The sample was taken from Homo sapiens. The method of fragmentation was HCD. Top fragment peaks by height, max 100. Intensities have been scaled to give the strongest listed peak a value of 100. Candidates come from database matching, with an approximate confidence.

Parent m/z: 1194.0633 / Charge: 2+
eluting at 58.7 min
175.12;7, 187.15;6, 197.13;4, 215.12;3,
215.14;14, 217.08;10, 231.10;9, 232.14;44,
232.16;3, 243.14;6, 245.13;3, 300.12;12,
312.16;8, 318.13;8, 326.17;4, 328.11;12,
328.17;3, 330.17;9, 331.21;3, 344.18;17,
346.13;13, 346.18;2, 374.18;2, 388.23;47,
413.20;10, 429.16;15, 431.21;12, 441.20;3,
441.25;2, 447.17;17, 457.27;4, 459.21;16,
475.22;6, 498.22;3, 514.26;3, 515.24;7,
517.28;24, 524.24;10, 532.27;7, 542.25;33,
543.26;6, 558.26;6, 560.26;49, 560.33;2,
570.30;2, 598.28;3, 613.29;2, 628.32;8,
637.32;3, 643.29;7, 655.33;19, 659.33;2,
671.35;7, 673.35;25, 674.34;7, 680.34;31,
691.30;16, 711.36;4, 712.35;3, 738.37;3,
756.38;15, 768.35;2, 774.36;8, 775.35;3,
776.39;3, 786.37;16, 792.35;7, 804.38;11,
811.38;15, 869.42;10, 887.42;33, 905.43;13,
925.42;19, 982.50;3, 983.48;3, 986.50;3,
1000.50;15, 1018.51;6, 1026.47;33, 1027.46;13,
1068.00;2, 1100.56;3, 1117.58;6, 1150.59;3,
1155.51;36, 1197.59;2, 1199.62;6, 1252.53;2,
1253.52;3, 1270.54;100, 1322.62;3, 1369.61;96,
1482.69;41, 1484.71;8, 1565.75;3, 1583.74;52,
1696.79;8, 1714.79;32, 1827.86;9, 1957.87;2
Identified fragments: 175.12 = y1; 187.15 = a2; 197.13 = b2-H2O; 215.12 = y2-NH3; 215.14 = b2; 217.08 = int(TD); 231.10 = int(TE); 232.14 = y2; 243.14 = int(EI); 245.13 = int(IM); 300.12 = int(TDT-H2O); 312.16 = b3-H2O; 318.13 = int(TDT); 326.17 = int(TEI-H2O); 328.11 = int(DTE-H2O); 328.17 = int(IMT-H2O); 330.17 = b3; 331.21 = y3; 344.18 = int(TEI); 346.13 = int(DTE); 346.18 = int(IMT); 374.18 = int(EIM); 388.23 = y4; 413.20 = b4-H2O; 431.21 = b4; 447.17 = int(TDTE); 459.21 = int(DTEI); 475.22 = int(TEIM); 517.28 = y5; 532.27 = a5; 542.25 = b5-H2O; 560.26 = b5; 655.33 = b6-H2O; 680.34 = y6; 776.39 = a7; 786.37 = b7-H2O; 804.38 = b7; 811.38 = y7; 887.42 = b8-H2O; 905.43 = b8; 925.42 = y8; 1000.50 = b9-H2O; 1018.51 = b9; 1026.47 = y9; 1117.58 = b10; 1155.51 = y10; 1252.53 = y11-H2O; 1253.52 = y11-NH3; 1270.54 = y11; 1369.61 = y12; 1482.69 = y13; 1565.75 = y14-H2O; 1583.74 = y14; 1696.79 = y15-H2O; 1714.79 = y15; 1827.86 = y16
Best hit: LTDTEIMTLVDETNMYEGVGR, very high
Chemical formula: C100H163N25O38S2 | Cleavages seen: 19 of 20 | Protein match: Prefoldin subunit 1 (PFDN1, O60925) | Neutral mass: 2386.112 Da | Residues whose order the peaks leave open: L1-T2